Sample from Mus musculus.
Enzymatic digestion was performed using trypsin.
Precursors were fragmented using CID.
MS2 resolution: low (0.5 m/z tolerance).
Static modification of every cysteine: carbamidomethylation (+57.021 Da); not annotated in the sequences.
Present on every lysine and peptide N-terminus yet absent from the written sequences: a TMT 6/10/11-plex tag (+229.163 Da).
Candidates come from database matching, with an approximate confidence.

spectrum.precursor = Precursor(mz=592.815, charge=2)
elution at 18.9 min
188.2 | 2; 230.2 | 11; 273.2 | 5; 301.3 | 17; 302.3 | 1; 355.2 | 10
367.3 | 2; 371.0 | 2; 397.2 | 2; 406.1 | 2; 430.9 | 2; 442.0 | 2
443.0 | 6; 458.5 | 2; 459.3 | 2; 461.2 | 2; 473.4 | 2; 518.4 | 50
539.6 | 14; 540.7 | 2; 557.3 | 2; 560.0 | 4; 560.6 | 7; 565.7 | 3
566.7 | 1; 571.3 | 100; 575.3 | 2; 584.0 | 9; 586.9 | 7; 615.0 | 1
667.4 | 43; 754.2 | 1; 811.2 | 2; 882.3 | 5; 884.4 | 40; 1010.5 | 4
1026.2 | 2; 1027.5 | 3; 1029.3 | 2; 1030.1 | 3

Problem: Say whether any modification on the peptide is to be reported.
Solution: No, there is none to report.

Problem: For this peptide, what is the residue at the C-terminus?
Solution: R, arginine.

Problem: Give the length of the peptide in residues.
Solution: Peptide length = 10 residues.

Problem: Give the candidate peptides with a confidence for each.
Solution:
1. APGPDSGAQR (confidence 99%)

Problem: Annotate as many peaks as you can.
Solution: 518.4 [y5+] | 884.4 [y9+] | 443.0 [y9++] | 301.3 [b1+] | 667.4 [b5+] | 882.3 [b8+] | 1010.5 [b9+] | 273.2 [a1+] | 584.0 [p-H2O++]

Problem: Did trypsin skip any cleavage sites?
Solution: None.

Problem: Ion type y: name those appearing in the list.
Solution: y5 and y9.